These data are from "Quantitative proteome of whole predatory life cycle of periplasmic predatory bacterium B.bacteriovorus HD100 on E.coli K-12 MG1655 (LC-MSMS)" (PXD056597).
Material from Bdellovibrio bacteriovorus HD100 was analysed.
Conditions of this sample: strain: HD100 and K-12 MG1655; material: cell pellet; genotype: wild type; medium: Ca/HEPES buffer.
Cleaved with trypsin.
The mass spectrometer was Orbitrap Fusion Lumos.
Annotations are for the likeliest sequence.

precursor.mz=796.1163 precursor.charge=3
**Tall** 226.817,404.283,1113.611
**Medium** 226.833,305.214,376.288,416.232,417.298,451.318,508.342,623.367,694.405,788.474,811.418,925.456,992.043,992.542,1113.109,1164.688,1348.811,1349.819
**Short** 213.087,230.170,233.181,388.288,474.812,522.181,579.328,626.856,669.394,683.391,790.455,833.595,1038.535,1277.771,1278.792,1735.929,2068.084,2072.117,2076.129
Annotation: 833.595 = y(4) | 417.298 = y(4)++ | 474.812 = y(5)++ | 1164.688 = y(7) | 1277.771 = y(8) | 1348.811 = y(9) | 788.474 = y(11)++ | 992.043 = y(14)++ | 404.283 = b(1) | 811.418 = b(4) | 925.456 = b(5) | 1038.535 = b(6) | 376.288 = a(1) | 790.455 = precursor-NH3+++ | 522.181 = YEDN internal | 305.214 = intact tag | 992.542 = y(14)++ 13C | 1349.819 = y(9) 13C
Best match: [+304.2071]-VYEDNIAISEDLIK[+304.2071]R
Assignment confidence: 90%
Chemical formula: C94[13C]14H178N22[15N]4O33
Matched intensity: 44%
Backbone bonds with an ion: 8 of 14
From protein: Prolyl oligopeptidase family protein (Bd3466, Q6MHS4)
Protein's organism: Bdellovibrio bacteriovorus
Neutral mass: 2385.327 Da
Order not fixed by the main ion series: Y2-D4, S9-E10, L12-R15